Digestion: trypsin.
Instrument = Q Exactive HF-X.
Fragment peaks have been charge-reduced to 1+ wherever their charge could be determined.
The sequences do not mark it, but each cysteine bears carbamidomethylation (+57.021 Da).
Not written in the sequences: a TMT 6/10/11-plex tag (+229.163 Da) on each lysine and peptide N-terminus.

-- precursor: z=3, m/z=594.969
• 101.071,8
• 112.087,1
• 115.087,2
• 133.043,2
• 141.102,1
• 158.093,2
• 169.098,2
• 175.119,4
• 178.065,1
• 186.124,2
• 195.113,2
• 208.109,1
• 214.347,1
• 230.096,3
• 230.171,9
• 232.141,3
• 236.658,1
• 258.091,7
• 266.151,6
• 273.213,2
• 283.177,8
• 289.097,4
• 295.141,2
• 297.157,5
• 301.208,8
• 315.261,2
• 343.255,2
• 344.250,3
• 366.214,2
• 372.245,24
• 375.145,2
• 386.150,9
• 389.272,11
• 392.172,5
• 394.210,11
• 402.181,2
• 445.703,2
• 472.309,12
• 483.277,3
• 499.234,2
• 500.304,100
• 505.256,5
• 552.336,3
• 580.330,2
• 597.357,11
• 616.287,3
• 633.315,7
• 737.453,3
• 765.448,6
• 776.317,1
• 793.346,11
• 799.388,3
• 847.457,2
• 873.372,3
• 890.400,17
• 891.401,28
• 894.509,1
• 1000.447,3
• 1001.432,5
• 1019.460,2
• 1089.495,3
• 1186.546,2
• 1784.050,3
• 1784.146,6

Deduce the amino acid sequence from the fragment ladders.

Precursor (3+) at m/z 594.969: neutral mass 1781.885 Da.

y ions, from the C-terminus, starting at water plus a proton (19.018):
y1 175.119: +156.101 = R
y2 232.141: +57.022 = G
y3 392.172: +160.031 = C(+57.02)
y4 505.256: +113.084 = L/I
y5 633.315: +128.059 = Q
y6 793.346: +160.031 = C(+57.02)
y7 890.400: +97.054 = P
y9 1089.495: +199.095 = a gap consistent with A + Q
y10 1186.546: +97.051 = P
Between the last y ion and the whole peptide (MH+): 596.35 = an open gap

We read the b series from the N-terminus, starting from a proton (1.007):
b1 301.208: +300.201 = A with the terminal +229.16
b2 372.245: +71.037 = A
b3 500.304: +128.059 = Q
b4 597.357: +97.053 = P
b6 765.448: +168.091 = a gap consistent with A + P

Joining the ladders at b 765.448 and y 1089.495: 71.04 = A
Joining the ladders at b 765.448 and y 890.400: 128.05 = Q

Matched to AAQPPAQPCQLCGR, 1781.887 Da calc. Note that the steps do not separate L from I.

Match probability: 99%
Assignments: b3 500.304, b2 372.245, y7 890.400, a3 472.309, b4 597.357, internal AQPP 394.210, y6 793.346, whole tag 230.171, internal QPC 386.150, imm Q 101.071, b1 301.208, internal PC 258.091, y5 633.315, b6 765.448, internal PPA 266.151, internal AQP 297.157, y3 392.172, y4 505.256, y8-NH3 1001.432, y1 175.119, internal CQ 289.097, internal PC-CO 230.096, a2 344.250, a6 737.453, b3-NH3 483.277, y2 232.141, y7-NH3 873.372, y9 1089.495, y5-NH3 616.287, a1 273.213, y3-NH3 375.145, y10 1186.546, internal PP 195.113, internal PA 169.098, y7^2+ 445.703, imm C(cam) 133.043, y1-NH3 158.093, internal CQL 402.181, b4-NH3 580.330, internal PCQL 499.234, internal PA-CO 141.102, imm R-NH3 112.087, y6-NH3 776.317